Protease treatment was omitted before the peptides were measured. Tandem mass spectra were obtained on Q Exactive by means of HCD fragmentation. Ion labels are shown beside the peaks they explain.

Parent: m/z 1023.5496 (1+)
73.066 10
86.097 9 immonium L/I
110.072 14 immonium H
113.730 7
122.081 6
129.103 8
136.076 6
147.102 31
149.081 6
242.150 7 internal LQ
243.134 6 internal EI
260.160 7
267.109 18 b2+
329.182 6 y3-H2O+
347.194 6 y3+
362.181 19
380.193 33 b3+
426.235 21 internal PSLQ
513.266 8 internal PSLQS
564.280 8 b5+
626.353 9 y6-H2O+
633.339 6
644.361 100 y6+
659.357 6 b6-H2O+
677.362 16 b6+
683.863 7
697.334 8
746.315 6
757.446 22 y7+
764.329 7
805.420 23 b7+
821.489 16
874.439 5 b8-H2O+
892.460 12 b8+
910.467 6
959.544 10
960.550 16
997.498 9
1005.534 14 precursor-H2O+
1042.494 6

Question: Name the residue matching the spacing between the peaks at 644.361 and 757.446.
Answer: Spacing 113.085 -> leucine or isoleucine (L/I), residue mass 113.084.

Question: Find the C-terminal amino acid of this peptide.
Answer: Leucine or isoleucine, i.e. L/I.

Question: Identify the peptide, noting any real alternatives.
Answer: {"HEIPSLQSI": "firm"}

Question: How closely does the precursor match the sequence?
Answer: The m/z should be 1023.5469 in theory, so the error is +2.6 ppm.

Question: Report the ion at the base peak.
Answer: Identity of m/z 644.361: y6+ - the last 6 residues (PSLQSI), charge 1+.